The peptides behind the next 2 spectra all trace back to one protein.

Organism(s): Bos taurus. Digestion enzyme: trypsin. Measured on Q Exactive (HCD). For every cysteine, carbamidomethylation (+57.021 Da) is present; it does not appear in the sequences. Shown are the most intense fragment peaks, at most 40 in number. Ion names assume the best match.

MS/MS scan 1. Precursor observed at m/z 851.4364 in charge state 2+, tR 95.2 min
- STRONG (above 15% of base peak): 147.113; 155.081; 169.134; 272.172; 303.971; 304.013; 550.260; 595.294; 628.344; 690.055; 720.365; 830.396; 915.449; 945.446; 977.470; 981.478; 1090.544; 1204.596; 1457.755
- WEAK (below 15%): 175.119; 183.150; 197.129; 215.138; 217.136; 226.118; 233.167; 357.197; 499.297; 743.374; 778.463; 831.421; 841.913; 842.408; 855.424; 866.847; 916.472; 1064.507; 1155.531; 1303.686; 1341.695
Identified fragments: 175.119 is y1+, 272.172 is y2+, 499.297 is y4+, 628.344 is y5+, 743.374 is y6+, 830.396 is y7+, 977.470 is y8+, 1090.544 is y9+, 1204.596 is y10+, 1303.686 is y11+, 1457.755 is y13+, 720.365 is y13-H2O++, 595.294 is b6-NH3+, 217.136 is a2+, 155.081 is int. GP, 169.134 is int. PV-CO, 197.129 is int. PV
Best candidate: LMGPVNLFSDENIPR - 99%

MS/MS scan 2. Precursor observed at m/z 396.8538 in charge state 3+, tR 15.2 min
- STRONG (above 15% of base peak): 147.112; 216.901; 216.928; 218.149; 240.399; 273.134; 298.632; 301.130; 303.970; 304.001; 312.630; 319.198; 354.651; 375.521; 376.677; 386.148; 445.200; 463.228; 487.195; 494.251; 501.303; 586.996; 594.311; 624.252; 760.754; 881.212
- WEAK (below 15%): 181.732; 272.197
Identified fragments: 147.112 is y1+, 218.149 is y2+, 319.198 is y3+, 301.130 is b2+, 487.195 is b4+, 624.252 is b5+, 312.630 is b5++, 386.148 is b6++, 501.303 is y5-CH4SO+, 273.134 is a2+, 375.521 is precursor-CH4SO+++
Best candidate: HYGEHM[Oxidation]VTAK - 99%

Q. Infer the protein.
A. MYB binding protein 1a (MYBBP1A, E1BKX3).

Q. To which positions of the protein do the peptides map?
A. LMGPVNLFSDENIPR (236-250), HYGEHMVTAK (336-345).

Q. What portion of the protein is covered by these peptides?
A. Coverage = 25/1353 residues = 2%.